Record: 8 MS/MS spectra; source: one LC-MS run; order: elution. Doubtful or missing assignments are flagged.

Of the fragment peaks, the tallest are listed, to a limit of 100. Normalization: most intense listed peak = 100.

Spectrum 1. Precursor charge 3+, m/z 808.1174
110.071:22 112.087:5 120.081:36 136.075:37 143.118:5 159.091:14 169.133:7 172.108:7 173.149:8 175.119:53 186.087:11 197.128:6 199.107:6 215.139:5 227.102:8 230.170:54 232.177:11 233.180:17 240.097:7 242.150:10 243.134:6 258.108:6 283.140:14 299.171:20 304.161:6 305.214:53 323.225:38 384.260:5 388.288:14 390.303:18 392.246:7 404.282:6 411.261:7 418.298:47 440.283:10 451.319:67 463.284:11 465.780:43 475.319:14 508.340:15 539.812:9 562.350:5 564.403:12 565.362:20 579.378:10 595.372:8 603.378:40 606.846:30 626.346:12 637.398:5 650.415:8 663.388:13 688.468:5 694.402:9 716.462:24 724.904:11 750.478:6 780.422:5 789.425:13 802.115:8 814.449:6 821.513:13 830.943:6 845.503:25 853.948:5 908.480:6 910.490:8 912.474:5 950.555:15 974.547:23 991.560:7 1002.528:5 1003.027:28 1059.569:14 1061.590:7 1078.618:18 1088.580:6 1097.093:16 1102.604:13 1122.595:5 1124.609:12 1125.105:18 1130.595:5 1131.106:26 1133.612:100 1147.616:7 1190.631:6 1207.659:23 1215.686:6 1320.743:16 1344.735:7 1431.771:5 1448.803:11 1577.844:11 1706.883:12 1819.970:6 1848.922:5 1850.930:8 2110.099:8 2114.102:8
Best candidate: [TMTpro]-IGQLEEQLEQEAK[TMTpro]E[Methyl]R (0.90)
Peak labels: 175.119 y1, 305.214 cleaved tag, 418.298 b1, 603.378 b3, 1003.027 y14++, 845.503 b5, 716.462 b4, 1207.659 y7, 974.547 b6, 299.171 int. GQL, 1125.105 b14++ isotope, 390.303 a1, 1078.618 y6, 1320.743 y8, 950.555 y5, 475.319 b2, 1102.604 b7, 789.425 y10++, 821.513 y4, 1124.609 b14++, 1706.883 y11, 724.904 y9++, 1448.803 y9, 1577.844 y10, 539.812 y6++, 910.490 y12++, 802.115 p-H2O+++, 1344.735 b9, 1061.590 y6-NH3, 411.261 y4++, 750.478 y3, 1215.686 b8, 1819.970 y12, 1190.631 y7-NH3, 853.948 y11++, 1431.771 y9-NH3, 112.087 R-NH3 immonium, 780.422 y10-H2O++, 688.468 a4

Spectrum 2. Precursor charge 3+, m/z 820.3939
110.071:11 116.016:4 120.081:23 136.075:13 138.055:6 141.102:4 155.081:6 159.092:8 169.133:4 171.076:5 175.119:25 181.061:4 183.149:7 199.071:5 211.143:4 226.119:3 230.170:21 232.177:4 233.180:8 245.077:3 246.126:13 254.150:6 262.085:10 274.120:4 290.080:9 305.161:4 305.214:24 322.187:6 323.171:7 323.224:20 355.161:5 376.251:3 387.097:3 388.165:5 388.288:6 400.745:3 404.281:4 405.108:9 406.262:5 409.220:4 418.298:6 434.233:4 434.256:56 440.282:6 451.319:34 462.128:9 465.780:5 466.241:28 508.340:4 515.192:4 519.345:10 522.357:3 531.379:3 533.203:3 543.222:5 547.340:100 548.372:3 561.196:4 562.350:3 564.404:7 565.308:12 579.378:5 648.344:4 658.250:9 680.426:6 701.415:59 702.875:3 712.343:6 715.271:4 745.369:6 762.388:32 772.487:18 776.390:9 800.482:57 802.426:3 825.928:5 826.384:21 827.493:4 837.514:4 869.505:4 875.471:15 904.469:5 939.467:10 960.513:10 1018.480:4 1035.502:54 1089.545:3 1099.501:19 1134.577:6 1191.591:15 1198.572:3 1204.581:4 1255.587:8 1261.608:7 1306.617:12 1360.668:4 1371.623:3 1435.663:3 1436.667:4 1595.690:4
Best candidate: [TMTpro]-EIPGVC[Carbamidomethyl]EN[Deamidated]GVC[Carbamidomethyl]INM[Oxidation]VGSFR (0.90)
Peak labels: 547.340 b2, 701.415 b4, 800.482 b5, 434.256 b1, 1035.502 y9-CH4SO, 762.388 y7-CH4SO, 466.241 y4, 175.119 y1, 305.214 cleaved tag, 120.081 F immonium, 826.384 y7, 1099.501 y9, 772.487 a5, 1191.591 y11-CH4SO, 875.471 y8-CH4SO, 246.126 int. C[Carbamidomethyl]I-CO, 565.308 y5, 1306.617 y12-CH4SO, 262.085 int. NM[Oxidation], 939.467 y8, 960.513 b6, 519.345 a2, 405.108 int. C[Carbamidomethyl]EN[Deamidated], 658.250 int. PGVC[Carbamidomethyl]EN[Deamidated], 290.080 int. C[Carbamidomethyl]E, 462.128 int. C[Carbamidomethyl]EN[Deamidated]G, 1255.587 y11, 183.149 int. IP-CO, 1261.608 b9, 155.081 int. PG, 322.187 y2, 254.150 int. PGV, 1134.577 y10-CH4SO, 712.343 y6, 388.165 int. C[Carbamidomethyl]IN, 406.262 a1, 543.222 int. PGVC[Carbamidomethyl]E, 409.220 y3, 274.120 int. C[Carbamidomethyl]I, 648.344 y6-CH4SO, 1360.668 b10, 1436.667 y13-CH4SO isotope, 1204.581 b8, 305.161 y2-NH3, 1595.690 y14-CH4SO, 211.143 int. IP, 1435.663 y13-CH4SO, 387.097 int. C[Carbamidomethyl]EN[Deamidated]-H2O, 245.077 int. EN[Deamidated], 1089.545 b7, 1198.572 y10

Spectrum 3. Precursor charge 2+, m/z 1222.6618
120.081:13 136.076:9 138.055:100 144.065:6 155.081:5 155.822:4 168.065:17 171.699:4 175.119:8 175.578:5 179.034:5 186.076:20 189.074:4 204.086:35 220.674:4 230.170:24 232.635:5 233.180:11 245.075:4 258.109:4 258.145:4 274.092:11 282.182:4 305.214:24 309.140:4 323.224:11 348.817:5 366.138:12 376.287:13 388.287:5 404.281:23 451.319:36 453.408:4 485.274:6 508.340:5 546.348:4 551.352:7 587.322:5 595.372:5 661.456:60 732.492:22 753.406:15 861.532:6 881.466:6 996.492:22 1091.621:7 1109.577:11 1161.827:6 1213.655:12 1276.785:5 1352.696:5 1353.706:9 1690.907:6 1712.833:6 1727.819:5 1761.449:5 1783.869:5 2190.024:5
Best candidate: [TMTpro]-VFSN[Deamidated]GADLSGVTEEAPLK[TMTpro] with an M+1 precursor (0.85) or none of these (0.15)
Peak labels: 661.456 y3, 451.319 y1, 305.214 cleaved tag, 404.281 b1, 732.492 y4, 996.492 b7, 753.406 b4, 120.081 F immonium, 376.287 a1, 1213.655 p-NH3++, 1109.577 b8, 1353.706 b11 isotope, 1091.621 y7, 551.352 b2, 861.532 y5, 881.466 b6, 1690.907 y14, 1352.696 b11, 258.145 int. LSG, 282.182 int. APL

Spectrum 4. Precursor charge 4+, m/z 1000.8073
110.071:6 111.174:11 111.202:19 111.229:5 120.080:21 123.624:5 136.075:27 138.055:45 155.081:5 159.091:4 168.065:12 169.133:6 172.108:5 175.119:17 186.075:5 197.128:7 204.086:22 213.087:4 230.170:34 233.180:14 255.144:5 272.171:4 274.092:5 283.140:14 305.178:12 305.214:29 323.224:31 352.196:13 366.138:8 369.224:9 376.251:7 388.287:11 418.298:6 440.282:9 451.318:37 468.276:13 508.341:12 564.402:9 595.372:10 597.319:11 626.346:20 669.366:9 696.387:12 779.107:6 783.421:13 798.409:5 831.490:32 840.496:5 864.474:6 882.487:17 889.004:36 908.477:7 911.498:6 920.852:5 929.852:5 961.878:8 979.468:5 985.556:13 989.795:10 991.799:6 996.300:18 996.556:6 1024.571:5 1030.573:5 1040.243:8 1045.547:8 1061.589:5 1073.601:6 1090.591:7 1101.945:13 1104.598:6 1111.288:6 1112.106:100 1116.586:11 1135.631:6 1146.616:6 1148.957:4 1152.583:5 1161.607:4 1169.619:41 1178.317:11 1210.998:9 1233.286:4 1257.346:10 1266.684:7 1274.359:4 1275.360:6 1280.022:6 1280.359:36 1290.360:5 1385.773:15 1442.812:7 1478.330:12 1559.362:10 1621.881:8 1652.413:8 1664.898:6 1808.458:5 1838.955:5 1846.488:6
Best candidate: [TMTpro]-YEVSVYALK[TMTpro]DTLTSRPAQGVVTTLENVSPPR with an M+1 precursor (0.99)
Peak labels: 1112.106 y21++, 1169.619 y22++, 889.004 b10++, 831.490 b9++, 305.214 cleaved tag, 136.075 Y immonium, 996.300 p-NH3++++, 882.487 b5, 175.119 y1, 1385.773 y23++, 352.196 y3-NH3, 783.421 b4, 468.276 b1, 985.556 y25+++, 1101.945 y28+++, 696.387 b3, 597.319 b2, 1116.586 b7, 1559.362 y26++, 1210.998 b28+++, 440.282 a1, 669.366 y6, 369.224 y3, 1045.547 b6, 961.878 y24+++, 1652.413 y28++, 1664.898 y16, 864.474 b5-H2O, 911.498 y8, 996.556 b22+++, 779.107 b15+++, 1061.589 y20++, 255.144 y2-NH3, 929.852 b20+++, 798.409 y7, 272.171 y2, 1148.957 b26+++

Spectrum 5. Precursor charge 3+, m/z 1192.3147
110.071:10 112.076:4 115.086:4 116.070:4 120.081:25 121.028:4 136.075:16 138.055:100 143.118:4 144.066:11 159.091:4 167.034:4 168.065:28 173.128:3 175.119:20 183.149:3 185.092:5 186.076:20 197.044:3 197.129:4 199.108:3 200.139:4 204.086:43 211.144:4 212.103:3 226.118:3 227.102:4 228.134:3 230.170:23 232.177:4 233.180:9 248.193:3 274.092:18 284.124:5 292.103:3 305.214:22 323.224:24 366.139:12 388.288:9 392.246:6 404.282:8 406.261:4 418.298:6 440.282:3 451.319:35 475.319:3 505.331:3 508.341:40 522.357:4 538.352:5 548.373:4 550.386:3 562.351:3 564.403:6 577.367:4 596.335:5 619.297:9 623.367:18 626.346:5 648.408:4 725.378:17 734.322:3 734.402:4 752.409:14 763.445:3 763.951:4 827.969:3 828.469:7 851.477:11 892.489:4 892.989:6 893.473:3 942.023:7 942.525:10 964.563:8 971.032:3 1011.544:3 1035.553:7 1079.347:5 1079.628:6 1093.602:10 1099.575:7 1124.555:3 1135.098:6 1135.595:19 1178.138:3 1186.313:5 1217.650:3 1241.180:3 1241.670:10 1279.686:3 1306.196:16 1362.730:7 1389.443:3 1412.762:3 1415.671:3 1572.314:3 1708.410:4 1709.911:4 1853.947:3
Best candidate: [TMTpro]-SGFEPASLK[TMTpro]EEVGEEAIVELVEN[Deamidated]GK[TMTpro] with an M+1 precursor (0.90)
Peak labels: 508.341 y2, 451.319 y1, 120.081 F immonium, 305.214 cleaved tag, 1135.595 b16++ isotope, 623.367 y3, 725.378 b4, 752.409 y4, 851.477 y5, 942.525 b12++ isotope, 964.563 y6, 942.023 b12++, 1099.575 b15++, 828.469 b10++ isotope, 392.246 b1, 1135.098 b16++, 892.989 b11++ isotope, 596.335 b3, 1186.313 p-NH3+++, 892.489 b11++, 763.951 b9++ isotope, 734.402 y4-H2O, 827.969 b10++, 763.445 b9++, 893.473 b6, 1241.180 b18++

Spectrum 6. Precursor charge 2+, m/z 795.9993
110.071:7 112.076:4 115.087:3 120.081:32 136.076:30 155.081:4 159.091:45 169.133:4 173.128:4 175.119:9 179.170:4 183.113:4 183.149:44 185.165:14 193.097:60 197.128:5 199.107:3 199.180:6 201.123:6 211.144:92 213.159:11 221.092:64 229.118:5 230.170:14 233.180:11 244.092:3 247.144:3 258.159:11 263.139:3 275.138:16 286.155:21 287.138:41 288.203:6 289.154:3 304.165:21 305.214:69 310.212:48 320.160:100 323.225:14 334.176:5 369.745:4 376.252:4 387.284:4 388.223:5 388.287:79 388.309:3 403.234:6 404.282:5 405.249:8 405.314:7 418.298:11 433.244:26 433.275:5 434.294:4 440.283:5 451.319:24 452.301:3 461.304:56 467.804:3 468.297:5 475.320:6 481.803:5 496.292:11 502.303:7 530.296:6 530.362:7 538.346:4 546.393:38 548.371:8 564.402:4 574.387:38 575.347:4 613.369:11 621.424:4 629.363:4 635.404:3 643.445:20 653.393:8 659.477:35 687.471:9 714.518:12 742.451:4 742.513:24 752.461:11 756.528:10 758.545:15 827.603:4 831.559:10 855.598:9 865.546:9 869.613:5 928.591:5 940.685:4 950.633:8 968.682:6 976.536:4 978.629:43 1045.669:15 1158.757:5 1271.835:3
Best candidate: GYVIIK[TMTpro]PLVWV (0.99)
Peak labels: 320.160 b3, 305.214 cleaved tag, 221.092 b2, 193.097 a2, 310.212 int. PLV, 159.091 W immonium, 978.629 b6, 659.477 int. IIK[TMTpro], 136.076 Y immonium, 433.244 b4, 742.513 int. K[TMTpro]PLV, 286.155 y2-H2O, 304.165 y2, 643.445 int. IK[TMTpro]P, 758.545 int. VIIK[TMTpro], 1045.669 y6, 496.292 int. PLVW, 613.369 y5, 756.528 int. IIK[TMTpro]P, 950.633 a6, 405.249 a4, 403.234 y3, 1158.757 y7, 538.346 b7++, 1271.835 y8

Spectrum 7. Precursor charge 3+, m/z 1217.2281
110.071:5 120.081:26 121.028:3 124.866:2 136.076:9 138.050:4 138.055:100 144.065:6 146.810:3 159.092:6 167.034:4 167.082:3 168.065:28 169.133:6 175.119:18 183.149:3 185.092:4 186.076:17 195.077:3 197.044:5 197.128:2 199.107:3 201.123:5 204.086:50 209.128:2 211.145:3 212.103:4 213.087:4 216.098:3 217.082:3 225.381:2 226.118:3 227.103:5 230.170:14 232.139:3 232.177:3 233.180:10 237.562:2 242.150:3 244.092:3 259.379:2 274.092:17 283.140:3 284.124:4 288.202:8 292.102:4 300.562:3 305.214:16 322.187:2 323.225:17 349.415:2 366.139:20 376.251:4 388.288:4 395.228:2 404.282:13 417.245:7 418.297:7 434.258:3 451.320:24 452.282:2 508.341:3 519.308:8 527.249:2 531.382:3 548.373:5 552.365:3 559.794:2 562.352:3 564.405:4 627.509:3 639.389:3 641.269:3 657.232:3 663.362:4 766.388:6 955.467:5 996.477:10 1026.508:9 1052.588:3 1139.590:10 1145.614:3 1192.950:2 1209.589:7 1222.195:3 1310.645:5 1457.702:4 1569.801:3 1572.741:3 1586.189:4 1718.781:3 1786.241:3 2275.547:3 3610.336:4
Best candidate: [TMTpro]-VN[Deamidated]GSYEALSGGSTSEGFEDFTGGVTEWYELR (0.99)
Peak labels: 120.081 F immonium, 175.119 y1, 305.214 cleaved tag, 404.282 b1, 996.477 y7, 1139.590 b8, 1026.508 b7, 136.076 Y immonium, 288.202 y2, 519.308 b2, 1209.589 y10, 417.245 y3, 766.388 y5, 159.092 W immonium, 955.467 b6, 1310.645 y11, 1457.702 y12, 663.362 b4, 1572.741 y13, 216.098 int. TGG, 209.128 y3++

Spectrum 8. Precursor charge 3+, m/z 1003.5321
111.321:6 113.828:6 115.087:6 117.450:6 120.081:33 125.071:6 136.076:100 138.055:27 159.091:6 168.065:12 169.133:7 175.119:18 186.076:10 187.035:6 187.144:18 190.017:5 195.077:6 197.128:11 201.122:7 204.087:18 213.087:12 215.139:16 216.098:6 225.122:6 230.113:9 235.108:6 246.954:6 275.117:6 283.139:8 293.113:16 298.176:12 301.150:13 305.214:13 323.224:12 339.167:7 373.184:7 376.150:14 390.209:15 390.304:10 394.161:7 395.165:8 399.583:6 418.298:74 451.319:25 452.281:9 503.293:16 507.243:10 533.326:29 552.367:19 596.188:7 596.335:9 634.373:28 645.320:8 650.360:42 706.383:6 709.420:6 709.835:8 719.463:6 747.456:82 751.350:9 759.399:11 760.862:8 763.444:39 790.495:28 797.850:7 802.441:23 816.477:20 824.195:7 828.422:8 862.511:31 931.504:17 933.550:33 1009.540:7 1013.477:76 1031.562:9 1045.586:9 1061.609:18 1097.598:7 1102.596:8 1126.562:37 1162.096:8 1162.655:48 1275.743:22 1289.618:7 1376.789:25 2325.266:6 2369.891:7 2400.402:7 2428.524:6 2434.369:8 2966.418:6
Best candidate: [TMTpro]-LDTLC[Trioxidation]DLYETLTITQAVIFINTR (0.45) or [TMTpro]-LDTLC[Trioxidation]DLYETLTITQAVIFLNTR (0.45)
Peak labels, taking the likeliest candidate: 136.076 Y immonium, 747.456 b4, 1013.477 b6, 418.298 b1, 1162.655 y10, 650.360 y5, 763.444 y6, 1126.562 b7, 933.550 y8, 120.081 F immonium, 862.511 y7, 533.326 b2, 634.373 b3, 1376.789 y12, 1275.743 y11, 175.119 y1, 187.144 int. TL-CO, 1061.609 y9, 293.113 int. YE, 503.293 y4, 215.139 int. TL, 390.209 y3, 376.150 int. YET-H2O, 305.214 cleaved tag, 301.150 int. TQA, 197.128 int. TL-H2O, 507.243 int. LYET, 390.304 a1, 230.113 int. TQ, 283.139 int. TQA-H2O, 394.161 int. YET, 1289.618 b8, 373.184 y3-NH3, 719.463 a4, 216.098 int. NT

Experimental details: Taxon: Homo sapiens. Peptides were produced with trypsin as the protease. For these measurements the instrument was Orbitrap Exploris 480 and fragmentation was done by HCD.